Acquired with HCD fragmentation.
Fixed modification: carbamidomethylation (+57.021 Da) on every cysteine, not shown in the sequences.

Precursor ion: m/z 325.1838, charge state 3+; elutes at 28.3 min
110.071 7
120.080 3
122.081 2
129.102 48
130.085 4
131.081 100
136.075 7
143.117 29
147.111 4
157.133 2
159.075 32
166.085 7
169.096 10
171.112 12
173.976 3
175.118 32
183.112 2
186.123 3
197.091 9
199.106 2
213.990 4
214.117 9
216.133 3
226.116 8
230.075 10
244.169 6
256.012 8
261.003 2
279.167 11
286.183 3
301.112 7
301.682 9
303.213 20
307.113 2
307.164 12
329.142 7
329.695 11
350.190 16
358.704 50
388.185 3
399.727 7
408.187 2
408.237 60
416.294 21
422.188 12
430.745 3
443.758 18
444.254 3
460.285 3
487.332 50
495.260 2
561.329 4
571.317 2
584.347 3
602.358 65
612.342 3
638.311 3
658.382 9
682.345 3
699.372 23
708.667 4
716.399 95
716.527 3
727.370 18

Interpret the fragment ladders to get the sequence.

The precursor has m/z 325.1838 and charge 3+, which gives a neutral mass of 972.530 Da.

y ions read from the C-terminal end; the starting point is water plus a proton (19.018):
y1 175.118: +156.100 = R
y2 303.213: +128.095 = K
y3 416.294: +113.081 = L/I
y4 487.332: +71.038 = A
y5 602.358: +115.026 = D
y6 716.399: +114.041 = N
Remaining mass between the last y ion and MH+: 257.14 = a gap, perhaps E + K, or R + T

Reading, N- to C-terminus: <gap 257.14>NDALKR (unresolved stretches are given as masses). Mass does not tell L from I, so L stands for either.

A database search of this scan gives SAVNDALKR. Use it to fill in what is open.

SAV accounts for the 257.14 gap (calc. 257.138).
Peptide mass: 972.535 Da (calculated).

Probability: 0.99
Assigned peaks: 175.118 [y1]; 303.213 [y2]; 416.294 [y3]; 487.332 [y4]; 244.169 [y4++]; 602.358 [y5]; 301.682 [y5++]; 716.399 [y6]; 358.704 [y6++]; 408.237 [y7++]; 443.758 [y8++]; 159.075 [b2]; 286.183 [y2-NH3]; 584.347 [y5-H2O]; 699.372 [y6-NH3]; 350.190 [y6-NH3++]; 399.727 [y7-NH3++]; 131.081 [a2]; 143.117 [AV-CO internal]; 171.112 [AV internal]; 186.123 [VN-CO internal]; 214.117 [VN internal]; 230.075 [ND internal]; 301.112 [NDA internal]; 329.142 [VND internal]